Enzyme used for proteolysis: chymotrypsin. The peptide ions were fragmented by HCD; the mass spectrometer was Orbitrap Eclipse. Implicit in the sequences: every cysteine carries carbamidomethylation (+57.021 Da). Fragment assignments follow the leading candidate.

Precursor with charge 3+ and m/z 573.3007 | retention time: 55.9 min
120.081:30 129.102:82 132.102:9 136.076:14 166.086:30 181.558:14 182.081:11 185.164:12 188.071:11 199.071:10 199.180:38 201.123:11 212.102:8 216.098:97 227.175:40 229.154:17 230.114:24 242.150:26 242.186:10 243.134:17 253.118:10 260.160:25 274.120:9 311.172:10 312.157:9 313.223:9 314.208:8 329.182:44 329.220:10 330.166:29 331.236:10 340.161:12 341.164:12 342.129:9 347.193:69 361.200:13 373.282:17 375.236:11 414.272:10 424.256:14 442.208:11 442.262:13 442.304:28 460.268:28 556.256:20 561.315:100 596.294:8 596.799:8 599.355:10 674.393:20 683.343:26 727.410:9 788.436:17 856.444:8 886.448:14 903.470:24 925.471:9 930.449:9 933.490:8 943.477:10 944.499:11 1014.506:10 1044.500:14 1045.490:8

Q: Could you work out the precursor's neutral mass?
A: 1716.880 Da, obtained as 3 × (m/z − 1.00728).

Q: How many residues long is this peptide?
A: Number of residues: 14.

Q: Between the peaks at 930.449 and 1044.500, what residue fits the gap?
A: Observed difference: 114.051. Matching residue: asparagine (N). Residue mass: 114.043.

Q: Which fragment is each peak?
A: {"242.186": "b2", "311.172": "int. NIT-H2O", "314.208": "int. ITV", "329.182": "int. NIT", "361.200": "y2", "460.268": "y3", "561.315": "y4", "674.393": "y5", "788.436": "y6", "886.448": "y7-NH3", "903.470": "y7", "930.449": "b8", "1014.506": "y8-NH3", "1044.500": "b9"}

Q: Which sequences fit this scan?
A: LKESQTQDNITVRW (almost certain)